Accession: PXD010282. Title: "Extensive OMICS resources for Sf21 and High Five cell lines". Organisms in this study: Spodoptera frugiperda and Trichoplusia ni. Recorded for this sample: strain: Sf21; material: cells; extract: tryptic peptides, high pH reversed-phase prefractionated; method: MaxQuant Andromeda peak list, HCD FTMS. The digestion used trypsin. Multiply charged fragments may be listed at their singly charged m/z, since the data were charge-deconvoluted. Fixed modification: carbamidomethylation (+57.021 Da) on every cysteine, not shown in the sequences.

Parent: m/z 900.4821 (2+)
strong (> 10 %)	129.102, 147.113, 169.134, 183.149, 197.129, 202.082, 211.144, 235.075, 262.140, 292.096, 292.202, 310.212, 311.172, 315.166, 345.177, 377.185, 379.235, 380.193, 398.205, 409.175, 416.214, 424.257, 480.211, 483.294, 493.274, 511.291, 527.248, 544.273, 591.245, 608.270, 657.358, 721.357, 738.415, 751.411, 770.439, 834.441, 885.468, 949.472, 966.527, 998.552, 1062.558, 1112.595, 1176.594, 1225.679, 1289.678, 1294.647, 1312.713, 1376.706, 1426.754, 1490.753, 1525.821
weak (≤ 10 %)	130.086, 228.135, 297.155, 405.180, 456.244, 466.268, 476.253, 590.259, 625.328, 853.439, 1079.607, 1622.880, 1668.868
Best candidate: LPVNSLNLDLLQAM[+15.9949]DK [very strong, 99%]
Modifications: oxidation on M14 | Formula: C78H134N20O26S | Error: -0.1 ppm | Share of listed intensity explained: 88% | Bond coverage: 14 of 15 | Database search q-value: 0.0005 | Residues whose order the peaks leave open: L1-P2
Fragment ions: 129.102 = y1-H2O; 130.086 = y1-NH3; 147.113 = y1; 169.134 = internal-PV-CO; 183.149 = a2; 197.129 = internal-PV; 202.082 = internal-NS; 211.144 = b2; 228.135 = internal-LN; 262.140 = y2; 292.202 = b3-H2O; 297.155 = internal-NSL-H2O; 310.212 = b3; 311.172 = internal-PVN; 315.166 = internal-NSL; 345.177 = y3-CH4SO; 398.205 = internal-PVNS; 409.175 = y3; 416.214 = y4-CH4SO; 424.257 = b4; 456.244 = internal-LNLD; 480.211 = y4; 483.294 = a5; 493.274 = b5-H2O; 511.291 = b5; 544.273 = y5-CH4SO; 590.259 = y5-H2O; 591.245 = y5-NH3; 608.270 = y5; 625.328 = internal-PVNSLN; 657.358 = y6-CH4SO; 721.357 = y6; 738.415 = b7; 770.439 = y7-CH4SO; 834.441 = y7; 885.468 = y8-CH4SO; 949.472 = y8; 966.527 = b9; 998.552 = y9-CH4SO; 1062.558 = y9; 1079.607 = b10; 1112.595 = y10-CH4SO; 1176.594 = y10; 1225.679 = y11-CH4SO; 1289.678 = y11; 1312.713 = y12-CH4SO; 1376.706 = y12; 1426.754 = y13-CH4SO; 1490.753 = y13; 1525.821 = y14-CH4SO; 1622.880 = y15-CH4SO; 1668.868 = y15-H2O